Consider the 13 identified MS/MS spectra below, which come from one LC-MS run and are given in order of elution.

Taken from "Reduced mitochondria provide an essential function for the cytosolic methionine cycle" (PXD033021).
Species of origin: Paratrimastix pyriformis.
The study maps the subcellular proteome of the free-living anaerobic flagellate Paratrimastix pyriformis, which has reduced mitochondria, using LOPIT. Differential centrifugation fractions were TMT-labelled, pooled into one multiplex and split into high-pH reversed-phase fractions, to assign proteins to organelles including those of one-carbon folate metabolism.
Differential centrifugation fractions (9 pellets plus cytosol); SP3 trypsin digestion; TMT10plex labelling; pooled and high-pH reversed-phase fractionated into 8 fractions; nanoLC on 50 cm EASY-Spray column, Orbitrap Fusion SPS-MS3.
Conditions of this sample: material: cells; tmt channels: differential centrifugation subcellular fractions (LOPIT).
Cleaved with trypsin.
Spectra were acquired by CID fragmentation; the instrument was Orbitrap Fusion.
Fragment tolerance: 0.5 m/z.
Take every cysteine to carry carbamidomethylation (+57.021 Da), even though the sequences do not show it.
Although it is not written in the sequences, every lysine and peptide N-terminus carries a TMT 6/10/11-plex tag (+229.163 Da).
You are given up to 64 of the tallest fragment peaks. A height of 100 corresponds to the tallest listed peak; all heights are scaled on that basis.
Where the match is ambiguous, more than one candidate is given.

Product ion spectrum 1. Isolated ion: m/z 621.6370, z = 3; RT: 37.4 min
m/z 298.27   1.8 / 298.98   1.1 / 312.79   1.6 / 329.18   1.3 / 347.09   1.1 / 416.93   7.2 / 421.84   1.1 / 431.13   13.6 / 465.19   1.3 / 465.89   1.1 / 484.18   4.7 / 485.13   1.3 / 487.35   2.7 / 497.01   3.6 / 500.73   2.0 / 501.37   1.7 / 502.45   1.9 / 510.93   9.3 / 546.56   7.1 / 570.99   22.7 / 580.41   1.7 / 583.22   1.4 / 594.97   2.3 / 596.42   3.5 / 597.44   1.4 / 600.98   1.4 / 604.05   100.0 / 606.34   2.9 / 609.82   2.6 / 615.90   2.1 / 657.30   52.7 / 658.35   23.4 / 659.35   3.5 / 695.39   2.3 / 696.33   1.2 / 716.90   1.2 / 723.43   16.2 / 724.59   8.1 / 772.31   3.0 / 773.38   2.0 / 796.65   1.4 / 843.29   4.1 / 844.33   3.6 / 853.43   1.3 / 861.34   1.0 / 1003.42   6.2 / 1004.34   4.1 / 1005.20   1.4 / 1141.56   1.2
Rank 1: VGTHVHCADPGACPR 0.99
Modified residues: only the fixed ones | Explained intensity: 83% | Bond coverage: 6 of 14 | Residues whose order the peaks leave open: V1-T3, H4-V5, P10-R15
Annotation: 431.13 is b6(2+) | 487.35 is b3 | 510.93 is b7(2+) | 546.56 is b8(2+) | 570.99 is y10(2+) | 594.97 is b9-18(2+) | 596.42 is a4 | 604.05 is b9(2+) | 606.34 is b4-18 | 615.90 is parent-18(3+) | 657.30 is y6 | 658.35 is y6+i | 695.39 is a5 | 723.43 is b5 | 724.59 is b5+i | 772.31 is y7 | 843.29 is y8 | 1003.42 is y9 | 1004.34 is y9+i

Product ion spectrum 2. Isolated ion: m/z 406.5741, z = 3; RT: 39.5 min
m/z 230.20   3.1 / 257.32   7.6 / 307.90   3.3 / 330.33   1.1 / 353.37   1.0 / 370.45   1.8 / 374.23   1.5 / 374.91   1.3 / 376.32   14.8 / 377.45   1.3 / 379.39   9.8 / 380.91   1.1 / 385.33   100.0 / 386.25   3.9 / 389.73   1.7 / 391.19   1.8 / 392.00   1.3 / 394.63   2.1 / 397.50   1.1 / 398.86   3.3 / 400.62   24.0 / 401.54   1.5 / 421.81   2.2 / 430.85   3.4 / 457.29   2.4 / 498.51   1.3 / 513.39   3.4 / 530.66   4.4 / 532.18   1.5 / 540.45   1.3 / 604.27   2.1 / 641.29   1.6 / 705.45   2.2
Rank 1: GIGM(ox)THK 0.98
Modified residues: oxidation on M4 | Explained intensity: 30% | Bond coverage: 4 of 6 | Residues whose order the peaks leave open: G1-G3
Annotation: 257.32 is y2(2+) | 307.90 is y3(2+) | 376.32 is y1 | 377.45 is y1+i | 400.62 is parent-18(3+) | 421.81 is b6(2+) | 457.29 is b3 | 513.39 is y2 | 604.27 is b4 | 705.45 is b5

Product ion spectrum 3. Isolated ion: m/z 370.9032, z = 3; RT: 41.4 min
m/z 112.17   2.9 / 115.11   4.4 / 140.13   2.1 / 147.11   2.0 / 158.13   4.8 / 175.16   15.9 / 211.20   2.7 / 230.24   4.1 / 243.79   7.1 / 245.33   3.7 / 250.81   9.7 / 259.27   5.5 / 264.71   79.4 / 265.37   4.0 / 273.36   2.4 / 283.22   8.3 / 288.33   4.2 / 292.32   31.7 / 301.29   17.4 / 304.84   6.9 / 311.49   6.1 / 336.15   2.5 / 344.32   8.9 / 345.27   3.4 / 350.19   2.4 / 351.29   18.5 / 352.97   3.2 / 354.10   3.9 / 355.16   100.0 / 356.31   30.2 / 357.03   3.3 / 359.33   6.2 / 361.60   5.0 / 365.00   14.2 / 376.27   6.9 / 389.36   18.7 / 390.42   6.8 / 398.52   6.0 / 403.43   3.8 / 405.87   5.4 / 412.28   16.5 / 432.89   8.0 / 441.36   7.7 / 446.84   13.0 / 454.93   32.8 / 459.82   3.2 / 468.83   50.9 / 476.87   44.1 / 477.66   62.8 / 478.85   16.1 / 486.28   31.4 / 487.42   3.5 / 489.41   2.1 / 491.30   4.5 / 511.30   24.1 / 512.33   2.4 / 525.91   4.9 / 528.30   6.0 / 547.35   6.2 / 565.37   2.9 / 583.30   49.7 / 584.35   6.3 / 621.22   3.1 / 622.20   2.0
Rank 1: AARPPTLR 0.99
Modified residues: only the fixed ones | Explained intensity: 45% | Bond coverage: 6 of 7 | Residues whose order the peaks leave open: A2-R3
Annotation: 175.16 is y1 | 264.71 is b3(2+) | 283.22 is y5-18(2+) | 288.33 is y2 | 292.32 is y5(2+) | 301.29 is b1 | 344.32 is a2 | 365.00 is parent-18(3+) | 389.36 is y3 | 390.42 is y3+i | 412.28 is b6(2+) | 468.83 is b7(2+) | 486.28 is y4 | 487.42 is y4+i | 511.30 is b3-17 | 512.33 is b3-17+i | 528.30 is b3 | 583.30 is y5 | 584.35 is y5+i

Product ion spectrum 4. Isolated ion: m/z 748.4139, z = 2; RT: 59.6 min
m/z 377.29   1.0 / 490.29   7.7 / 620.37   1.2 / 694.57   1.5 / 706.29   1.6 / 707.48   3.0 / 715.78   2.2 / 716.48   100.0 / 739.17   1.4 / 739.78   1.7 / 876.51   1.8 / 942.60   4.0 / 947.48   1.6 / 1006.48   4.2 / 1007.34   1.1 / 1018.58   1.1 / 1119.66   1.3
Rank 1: M(ox)TAAGITDNK 0.90
Modified residues: oxidation on M1 | Explained intensity: 10% | Bond coverage: 2 of 9 | Residues whose order the peaks leave open: M1-A4, G5-D8, N9-K10
Annotation: 490.29 is y2 | 620.37 is b4 | 1006.48 is b8 | 1007.34 is b8+i

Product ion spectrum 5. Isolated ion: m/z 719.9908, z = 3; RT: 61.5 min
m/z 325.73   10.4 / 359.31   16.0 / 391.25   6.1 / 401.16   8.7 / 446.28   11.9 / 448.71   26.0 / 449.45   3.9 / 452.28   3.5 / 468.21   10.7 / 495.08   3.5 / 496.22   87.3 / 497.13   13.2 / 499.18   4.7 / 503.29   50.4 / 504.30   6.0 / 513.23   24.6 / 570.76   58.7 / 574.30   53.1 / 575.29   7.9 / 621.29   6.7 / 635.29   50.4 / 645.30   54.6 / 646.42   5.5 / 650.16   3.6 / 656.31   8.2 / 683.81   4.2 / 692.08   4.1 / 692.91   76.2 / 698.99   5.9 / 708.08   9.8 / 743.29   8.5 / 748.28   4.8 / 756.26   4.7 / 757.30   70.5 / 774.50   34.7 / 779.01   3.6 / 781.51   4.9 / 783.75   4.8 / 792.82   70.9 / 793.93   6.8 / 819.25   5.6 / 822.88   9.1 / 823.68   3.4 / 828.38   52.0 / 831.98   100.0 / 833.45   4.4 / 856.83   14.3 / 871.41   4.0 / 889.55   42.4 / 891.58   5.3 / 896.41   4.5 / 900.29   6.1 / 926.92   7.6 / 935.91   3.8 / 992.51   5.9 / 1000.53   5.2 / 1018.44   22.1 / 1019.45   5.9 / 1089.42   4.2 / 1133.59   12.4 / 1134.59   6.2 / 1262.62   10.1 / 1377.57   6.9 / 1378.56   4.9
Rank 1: EHPGMDEDEDEAAGSALR 0.99
Modified residues: only the fixed ones | Explained intensity: 89% | Bond coverage: 14 of 17 | Residues whose order the peaks leave open: E1-H2, P3-G4, S15-A16
Annotation: 325.73 is b4(2+) | 359.31 is y3 or b1 | 391.25 is b5(2+) | 446.28 is y4 | 448.71 is b6(2+) | 468.21 is a2 | 496.22 is b2 | 497.13 is b2+i | 503.29 is y5 | 504.30 is y5+i | 513.23 is b7(2+) | 570.76 is b8(2+) | 574.30 is y6 | 635.29 is b9(2+) | 645.30 is y7 | 646.42 is y7+i | 692.91 is b10(2+) | 757.30 is b11(2+) | 774.50 is y8 | 781.51 is b5 | 792.82 is b12(2+) | 822.88 is y16-18(2+) | 828.38 is b13(2+) | 831.98 is y16(2+) | 856.83 is b14(2+) | 871.41 is y9-18 | 889.55 is y9 | 896.41 is b6 | 926.92 is b16-18(2+) | 935.91 is b16(2+) | 992.51 is b17(2+) | 1000.53 is y10-18 | 1018.44 is y10 | 1019.45 is y10+i | 1133.59 is y11 | 1134.59 is y11+i | 1262.62 is y12 | 1377.57 is y13 | 1378.56 is y13+i

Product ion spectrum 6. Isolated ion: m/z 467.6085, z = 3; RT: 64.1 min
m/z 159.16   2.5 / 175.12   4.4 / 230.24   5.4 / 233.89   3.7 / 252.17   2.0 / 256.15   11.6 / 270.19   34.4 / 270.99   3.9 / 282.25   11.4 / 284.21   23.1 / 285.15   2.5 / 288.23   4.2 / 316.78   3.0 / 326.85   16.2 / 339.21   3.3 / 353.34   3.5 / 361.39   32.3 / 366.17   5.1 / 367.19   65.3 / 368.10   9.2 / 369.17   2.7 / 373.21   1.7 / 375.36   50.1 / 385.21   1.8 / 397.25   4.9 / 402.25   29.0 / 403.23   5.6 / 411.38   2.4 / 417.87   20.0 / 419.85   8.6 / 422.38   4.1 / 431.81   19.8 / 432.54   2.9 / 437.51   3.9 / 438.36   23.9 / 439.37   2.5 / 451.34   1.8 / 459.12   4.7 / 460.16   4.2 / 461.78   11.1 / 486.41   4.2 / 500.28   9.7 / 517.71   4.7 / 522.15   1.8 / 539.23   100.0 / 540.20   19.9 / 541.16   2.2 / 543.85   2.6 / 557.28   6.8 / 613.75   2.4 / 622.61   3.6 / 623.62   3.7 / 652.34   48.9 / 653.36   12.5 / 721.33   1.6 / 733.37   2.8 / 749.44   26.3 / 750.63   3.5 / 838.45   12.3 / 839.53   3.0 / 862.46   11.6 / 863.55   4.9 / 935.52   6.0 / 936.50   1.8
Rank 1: HVPWIHNLR 0.99
Modified residues: only the fixed ones | Explained intensity: 77% | Bond coverage: 8 of 8 | Residues whose order the peaks leave open: none
Annotation: 159.16 is imm. W | 175.12 is y1 | 270.19 is y4(2+) or y2-18 | 282.25 is b3(2+) | 288.23 is y2 | 326.85 is y5(2+) | 339.21 is a1 | 367.19 is b1 | 368.10 is b1+i | 375.36 is b4(2+) | 402.25 is y3 | 403.23 is y3+i | 419.85 is y6(2+) | 431.81 is b5(2+) | 438.36 is a2 | 461.78 is parent-18(3+) | 500.28 is b6(2+) | 517.71 is y8(2+) | 539.23 is y4 | 540.20 is y4+i | 557.28 is b7(2+) | 613.75 is b8(2+) | 652.34 is y5 | 653.36 is y5+i | 749.44 is b4 | 750.63 is b4+i | 838.45 is y6 | 839.53 is y6+i | 862.46 is b5 | 863.55 is b5+i | 935.52 is y7 | 936.50 is y7+i

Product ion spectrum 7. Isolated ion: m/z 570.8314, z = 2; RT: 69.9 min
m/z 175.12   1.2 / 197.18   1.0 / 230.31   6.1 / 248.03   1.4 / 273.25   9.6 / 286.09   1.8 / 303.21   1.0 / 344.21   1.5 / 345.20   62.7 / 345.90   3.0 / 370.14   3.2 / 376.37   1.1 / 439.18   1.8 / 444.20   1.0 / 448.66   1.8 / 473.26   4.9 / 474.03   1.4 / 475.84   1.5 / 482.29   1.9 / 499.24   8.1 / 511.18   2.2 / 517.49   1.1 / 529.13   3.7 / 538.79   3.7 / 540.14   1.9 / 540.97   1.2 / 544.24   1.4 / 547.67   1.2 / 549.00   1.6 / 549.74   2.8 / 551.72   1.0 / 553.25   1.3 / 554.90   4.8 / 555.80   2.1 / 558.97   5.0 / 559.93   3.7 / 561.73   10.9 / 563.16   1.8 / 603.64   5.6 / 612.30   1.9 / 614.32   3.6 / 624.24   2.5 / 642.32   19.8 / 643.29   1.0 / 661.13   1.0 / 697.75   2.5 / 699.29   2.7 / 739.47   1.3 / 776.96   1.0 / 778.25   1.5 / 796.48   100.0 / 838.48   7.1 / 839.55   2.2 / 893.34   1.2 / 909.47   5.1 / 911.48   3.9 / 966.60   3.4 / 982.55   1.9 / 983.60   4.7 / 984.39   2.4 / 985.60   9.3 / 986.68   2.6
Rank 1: DPSLPVAGR 0.99
Modified residues: only the fixed ones | Explained intensity: 66% | Bond coverage: 7 of 8 | Residues whose order the peaks leave open: P5-V6
Annotation: 345.20 is b1 | 499.24 is y5 | 511.18 is b3-18 | 529.13 is b3 | 561.73 is parent-18(2+) | 614.32 is a4 | 624.24 is b4-18 | 642.32 is b4 | 643.29 is b4+i | 699.29 is y7 | 796.48 is y8 | 838.48 is b6 | 839.55 is b6+i | 909.47 is b7 | 966.60 is b8

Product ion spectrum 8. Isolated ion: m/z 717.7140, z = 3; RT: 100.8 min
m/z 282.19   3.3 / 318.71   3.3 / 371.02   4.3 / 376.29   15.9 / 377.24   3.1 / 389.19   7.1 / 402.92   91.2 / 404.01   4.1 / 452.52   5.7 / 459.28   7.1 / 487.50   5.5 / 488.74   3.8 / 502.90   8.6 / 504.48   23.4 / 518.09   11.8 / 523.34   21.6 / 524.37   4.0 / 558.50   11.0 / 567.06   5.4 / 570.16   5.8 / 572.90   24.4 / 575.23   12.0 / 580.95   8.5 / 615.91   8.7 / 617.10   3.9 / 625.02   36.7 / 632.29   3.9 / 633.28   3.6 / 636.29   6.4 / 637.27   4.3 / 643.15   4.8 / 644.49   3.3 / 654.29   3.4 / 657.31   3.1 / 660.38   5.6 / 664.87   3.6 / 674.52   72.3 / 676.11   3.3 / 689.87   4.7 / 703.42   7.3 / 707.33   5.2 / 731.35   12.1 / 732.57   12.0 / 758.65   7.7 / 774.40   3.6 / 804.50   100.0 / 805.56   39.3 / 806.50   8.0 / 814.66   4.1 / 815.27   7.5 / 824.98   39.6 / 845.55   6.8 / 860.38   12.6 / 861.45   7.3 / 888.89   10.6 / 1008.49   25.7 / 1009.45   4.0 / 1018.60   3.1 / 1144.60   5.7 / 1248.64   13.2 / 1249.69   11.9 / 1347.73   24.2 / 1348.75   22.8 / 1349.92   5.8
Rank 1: TSVDVEGSEDVPALM(ox)K 0.99
Modified residues: oxidation on M15 | Explained intensity: 64% | Bond coverage: 11 of 15 | Residues whose order the peaks leave open: T1-D4, G7-S8
Annotation: 318.71 is y3(2+) | 376.29 is y1 | 377.24 is y1+i | 402.92 is y5(2+) | 502.90 is b8(2+) | 523.34 is y2 | 524.37 is y2+i | 558.50 is b9-18(2+) | 615.91 is b10-18(2+) | 625.02 is b10(2+) | 632.29 is b4 | 636.29 is y3 | 674.52 is b11(2+) | 703.42 is a5 | 707.33 is y4 | 731.35 is b5 | 804.50 is y5 | 805.56 is y5+i | 860.38 is b6 | 861.45 is b6+i | 888.89 is b15(2+) | 1018.60 is y7 | 1248.64 is b10 | 1249.69 is b10+i | 1347.73 is b11 | 1348.75 is b11+i

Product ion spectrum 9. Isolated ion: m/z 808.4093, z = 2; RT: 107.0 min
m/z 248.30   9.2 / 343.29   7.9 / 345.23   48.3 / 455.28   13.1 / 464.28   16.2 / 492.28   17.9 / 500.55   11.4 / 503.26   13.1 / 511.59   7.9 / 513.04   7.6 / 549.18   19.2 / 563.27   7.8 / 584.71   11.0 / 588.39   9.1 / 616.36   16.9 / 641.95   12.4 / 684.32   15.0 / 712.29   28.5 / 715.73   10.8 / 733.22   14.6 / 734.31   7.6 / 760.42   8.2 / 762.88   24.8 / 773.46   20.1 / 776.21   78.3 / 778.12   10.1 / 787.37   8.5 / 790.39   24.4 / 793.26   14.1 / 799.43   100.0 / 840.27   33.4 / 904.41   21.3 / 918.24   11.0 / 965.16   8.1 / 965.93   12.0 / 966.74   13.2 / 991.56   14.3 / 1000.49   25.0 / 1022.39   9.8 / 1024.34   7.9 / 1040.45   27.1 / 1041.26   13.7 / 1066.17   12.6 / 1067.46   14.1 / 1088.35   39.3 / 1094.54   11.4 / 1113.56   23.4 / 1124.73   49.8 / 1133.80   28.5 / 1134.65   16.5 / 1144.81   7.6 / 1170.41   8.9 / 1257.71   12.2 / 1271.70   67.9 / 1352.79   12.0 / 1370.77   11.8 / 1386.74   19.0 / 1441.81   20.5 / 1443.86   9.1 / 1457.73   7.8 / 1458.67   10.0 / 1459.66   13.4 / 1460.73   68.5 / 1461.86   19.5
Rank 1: DFGYQCLGSLAR 0.99
Modified residues: only the fixed ones | Explained intensity: 52% | Bond coverage: 11 of 11 | Residues whose order the peaks leave open: none
Annotation: 345.23 is b1 | 464.28 is a2 | 492.28 is b2 | 503.26 is y5 | 549.18 is b3 | 563.27 is y10(2+) | 616.36 is y6 | 684.32 is a4 | 712.29 is b4 | 776.21 is y7 | 799.43 is parent-18(2+) | 840.27 is b5 | 904.41 is y8 | 1000.49 is b6 | 1067.46 is y9 | 1113.56 is b7 | 1124.73 is y10 | 1170.41 is b8 | 1257.71 is b9 | 1271.70 is y11 | 1352.79 is b10-18 | 1370.77 is b10 | 1441.81 is b11

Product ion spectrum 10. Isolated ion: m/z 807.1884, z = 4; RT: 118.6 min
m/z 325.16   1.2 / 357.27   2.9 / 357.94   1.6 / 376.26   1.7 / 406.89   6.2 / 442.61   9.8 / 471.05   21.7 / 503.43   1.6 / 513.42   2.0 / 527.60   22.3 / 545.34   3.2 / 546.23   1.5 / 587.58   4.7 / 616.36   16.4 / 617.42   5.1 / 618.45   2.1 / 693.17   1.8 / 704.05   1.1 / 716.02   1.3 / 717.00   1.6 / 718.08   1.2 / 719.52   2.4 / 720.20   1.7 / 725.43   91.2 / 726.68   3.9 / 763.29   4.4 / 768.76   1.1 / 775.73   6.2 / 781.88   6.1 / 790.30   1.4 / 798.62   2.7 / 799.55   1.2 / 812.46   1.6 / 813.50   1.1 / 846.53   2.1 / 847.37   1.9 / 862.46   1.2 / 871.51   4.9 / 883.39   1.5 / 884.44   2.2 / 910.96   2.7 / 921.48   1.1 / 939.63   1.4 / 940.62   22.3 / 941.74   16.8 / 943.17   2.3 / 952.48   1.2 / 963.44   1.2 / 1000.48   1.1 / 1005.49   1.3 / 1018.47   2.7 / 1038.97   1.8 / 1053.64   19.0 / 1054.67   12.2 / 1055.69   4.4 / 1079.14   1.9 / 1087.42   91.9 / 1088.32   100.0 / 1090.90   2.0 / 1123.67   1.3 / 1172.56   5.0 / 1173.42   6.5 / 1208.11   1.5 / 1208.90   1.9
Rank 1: MAIAPVAGIPQQQMQMQPAPVEHAVVVR 0.90
Modified residues: only the fixed ones | Explained intensity: 63% | Bond coverage: 9 of 27 | Residues whose order the peaks leave open: M1-I3, V6-A7, P10-Q12, M14-Q17, P18-R28
Annotation: 357.27 is b5(2+) | 442.61 is b7(2+) | 471.05 is b8(2+) | 527.60 is b9(2+) | 545.34 is b3 | 546.23 is b3+i | 587.58 is y11(2+) | 616.36 is b4 | 617.42 is b4+i | 725.43 is y19(3+) | 846.53 is y15(2+) | 910.96 is y16(2+) | 940.62 is b8 | 941.74 is b8+i | 1053.64 is b9 | 1054.67 is b9+i | 1087.42 is y19(2+)

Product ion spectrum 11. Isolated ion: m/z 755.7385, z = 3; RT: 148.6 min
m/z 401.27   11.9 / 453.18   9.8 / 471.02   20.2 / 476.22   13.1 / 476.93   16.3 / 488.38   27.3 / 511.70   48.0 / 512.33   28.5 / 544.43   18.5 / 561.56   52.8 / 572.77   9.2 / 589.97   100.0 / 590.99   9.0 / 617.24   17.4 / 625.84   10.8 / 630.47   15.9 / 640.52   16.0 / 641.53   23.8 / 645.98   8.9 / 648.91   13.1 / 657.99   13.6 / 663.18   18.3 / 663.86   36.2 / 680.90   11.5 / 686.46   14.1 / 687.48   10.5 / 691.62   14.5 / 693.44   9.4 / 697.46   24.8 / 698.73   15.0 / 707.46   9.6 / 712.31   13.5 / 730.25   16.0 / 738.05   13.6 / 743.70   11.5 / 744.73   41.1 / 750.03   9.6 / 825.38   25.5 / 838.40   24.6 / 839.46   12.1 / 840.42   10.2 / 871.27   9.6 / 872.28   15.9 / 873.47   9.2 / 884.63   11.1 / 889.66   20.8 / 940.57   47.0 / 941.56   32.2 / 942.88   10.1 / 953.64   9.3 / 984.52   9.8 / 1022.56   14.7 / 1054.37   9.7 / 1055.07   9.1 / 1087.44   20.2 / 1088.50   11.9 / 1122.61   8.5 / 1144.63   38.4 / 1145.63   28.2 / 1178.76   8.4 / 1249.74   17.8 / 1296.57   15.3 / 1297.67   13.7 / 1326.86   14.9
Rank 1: VDSSGYLAVGFPLIESPER 0.99
Modified residues: only the fixed ones | Explained intensity: 51% | Bond coverage: 10 of 18 | Residues whose order the peaks leave open: V1-Y6, P12-L13, P17-R19
Annotation: 401.27 is y3 | 488.38 is y4 | 511.70 is b8(2+) | 544.43 is y9(2+) | 561.56 is b9(2+) | 572.77 is y10(2+) | 589.97 is b10(2+) | 617.24 is y5 | 657.99 is y12(2+) | 712.31 is y6-18 or b12(2+) | 730.25 is y6 | 750.03 is parent-18(3+) | 825.38 is y7-18 or b14(2+) | 838.40 is b6 | 839.46 is b6+i | 889.66 is b15(2+) | 940.57 is y8 | 941.56 is y8+i | 1022.56 is b8 | 1087.44 is y9 | 1088.50 is y9+i | 1144.63 is y10 | 1145.63 is y10+i | 1178.76 is b10

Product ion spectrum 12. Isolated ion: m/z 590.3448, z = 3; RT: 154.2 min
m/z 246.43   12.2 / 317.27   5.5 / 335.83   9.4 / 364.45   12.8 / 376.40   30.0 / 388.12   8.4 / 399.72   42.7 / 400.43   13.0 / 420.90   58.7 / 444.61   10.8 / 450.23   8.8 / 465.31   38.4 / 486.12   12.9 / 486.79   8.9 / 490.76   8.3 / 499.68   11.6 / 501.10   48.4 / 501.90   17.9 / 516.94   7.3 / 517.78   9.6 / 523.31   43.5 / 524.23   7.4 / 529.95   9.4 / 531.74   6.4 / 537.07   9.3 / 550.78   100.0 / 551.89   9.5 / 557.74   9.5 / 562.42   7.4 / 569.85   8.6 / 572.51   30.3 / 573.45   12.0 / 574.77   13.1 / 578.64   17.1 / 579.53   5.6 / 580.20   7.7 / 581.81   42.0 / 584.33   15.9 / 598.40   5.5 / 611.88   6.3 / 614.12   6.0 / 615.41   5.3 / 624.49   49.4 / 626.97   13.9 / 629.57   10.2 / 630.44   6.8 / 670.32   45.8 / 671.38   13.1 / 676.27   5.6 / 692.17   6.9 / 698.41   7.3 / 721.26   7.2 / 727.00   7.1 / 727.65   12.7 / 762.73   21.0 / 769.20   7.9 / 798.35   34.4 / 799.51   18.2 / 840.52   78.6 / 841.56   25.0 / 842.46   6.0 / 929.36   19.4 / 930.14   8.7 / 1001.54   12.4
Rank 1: VDAVLAMPLIEAAAR 0.99
Modified residues: only the fixed ones | Explained intensity: 32% | Bond coverage: 7 of 14 | Residues whose order the peaks leave open: V1-V4, L5-A6, P8-I10, A14-R15
Annotation: 317.27 is y3 | 388.12 is y4 | 420.90 is y8(2+) | 465.31 is b7(2+) | 486.12 is y9(2+) | 578.64 is y11(2+) | 584.33 is parent-18(3+) | 614.12 is b4 | 626.97 is b10(2+) | 727.00 is b12(2+) | 762.73 is b13(2+) | 798.35 is b6 | 799.51 is b6+i | 840.52 is y8 | 841.56 is y8+i | 929.36 is b7

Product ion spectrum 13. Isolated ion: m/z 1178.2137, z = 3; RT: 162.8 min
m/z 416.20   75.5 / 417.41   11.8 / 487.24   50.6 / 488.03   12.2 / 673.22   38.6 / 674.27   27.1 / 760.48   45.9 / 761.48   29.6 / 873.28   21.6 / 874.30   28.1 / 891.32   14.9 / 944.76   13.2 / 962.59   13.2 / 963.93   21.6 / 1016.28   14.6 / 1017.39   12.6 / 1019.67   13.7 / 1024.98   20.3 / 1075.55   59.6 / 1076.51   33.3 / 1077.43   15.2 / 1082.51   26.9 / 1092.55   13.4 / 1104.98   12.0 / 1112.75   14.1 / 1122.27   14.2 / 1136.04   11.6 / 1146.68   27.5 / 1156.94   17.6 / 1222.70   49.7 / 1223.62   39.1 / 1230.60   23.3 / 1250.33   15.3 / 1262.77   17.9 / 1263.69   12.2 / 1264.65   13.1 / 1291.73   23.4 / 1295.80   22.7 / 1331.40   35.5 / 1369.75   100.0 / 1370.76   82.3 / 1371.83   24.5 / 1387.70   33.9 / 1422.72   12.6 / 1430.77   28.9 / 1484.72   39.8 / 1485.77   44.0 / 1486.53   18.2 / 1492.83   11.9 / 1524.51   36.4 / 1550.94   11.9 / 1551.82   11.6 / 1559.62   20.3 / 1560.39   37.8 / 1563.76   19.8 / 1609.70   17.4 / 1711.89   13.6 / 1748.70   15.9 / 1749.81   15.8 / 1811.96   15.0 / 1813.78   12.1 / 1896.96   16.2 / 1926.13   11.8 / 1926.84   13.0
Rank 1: GADTTSEALFFDPETLCWSCAALSGEAPSGR 0.90
Modified residues: only the fixed ones | Explained intensity: 51% | Bond coverage: 12 of 30 | Residues whose order the peaks leave open: G1-E7, P13-T15, L16-W18, S19-L23, G25-E26, P28-R31
Annotation: 416.20 is y4 | 487.24 is y5 | 673.22 is y7 | 760.48 is y8 | 891.32 is b7 | 962.59 is b8 | 1024.98 is y19(2+) | 1075.55 is b9 | 1076.51 is b9+i | 1082.51 is y20(2+) | 1136.04 is b18(2+) | 1222.70 is b10 | 1223.62 is b10+i | 1369.75 is b11 | 1370.76 is b11+i | 1430.77 is b24(2+) | 1484.72 is b12 | 1485.77 is b12+i | 1559.62 is b27(2+) | 1563.76 is b13-18 | 1811.96 is b15